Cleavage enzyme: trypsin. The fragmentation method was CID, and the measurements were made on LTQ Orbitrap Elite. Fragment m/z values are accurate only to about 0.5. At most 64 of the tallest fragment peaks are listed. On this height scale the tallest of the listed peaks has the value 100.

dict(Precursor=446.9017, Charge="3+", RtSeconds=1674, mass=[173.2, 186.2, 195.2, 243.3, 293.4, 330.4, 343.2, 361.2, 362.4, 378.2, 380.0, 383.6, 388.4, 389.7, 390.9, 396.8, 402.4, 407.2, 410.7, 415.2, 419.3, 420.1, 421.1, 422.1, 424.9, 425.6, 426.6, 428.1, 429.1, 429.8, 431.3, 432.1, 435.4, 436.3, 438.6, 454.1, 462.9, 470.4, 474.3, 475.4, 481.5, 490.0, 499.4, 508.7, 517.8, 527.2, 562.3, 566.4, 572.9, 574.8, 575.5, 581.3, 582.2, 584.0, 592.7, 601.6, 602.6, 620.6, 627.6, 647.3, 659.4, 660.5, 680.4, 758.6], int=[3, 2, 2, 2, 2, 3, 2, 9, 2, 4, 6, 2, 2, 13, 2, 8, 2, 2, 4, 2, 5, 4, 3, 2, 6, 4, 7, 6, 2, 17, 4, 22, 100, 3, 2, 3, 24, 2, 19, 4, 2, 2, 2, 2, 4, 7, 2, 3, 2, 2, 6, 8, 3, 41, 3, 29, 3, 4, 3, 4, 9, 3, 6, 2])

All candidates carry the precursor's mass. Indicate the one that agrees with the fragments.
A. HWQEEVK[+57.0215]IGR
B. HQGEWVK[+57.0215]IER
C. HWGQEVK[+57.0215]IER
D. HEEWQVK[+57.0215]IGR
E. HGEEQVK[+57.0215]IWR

Choice E (HGEEQVK[+57.0215]IWR).

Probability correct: 90%
Assignments: y2 = 361.2 | y3 = 474.3 | y4 = 659.4 | y8(2+) = 572.9 | y9(2+) = 601.6 | b2 = 195.2 | b5 = 581.3 | b6 = 680.4 | y2 M+1 = 362.4 | y3 M+1 = 475.4 | b5 M+1 = 582.2 | y4 M+1 = 660.5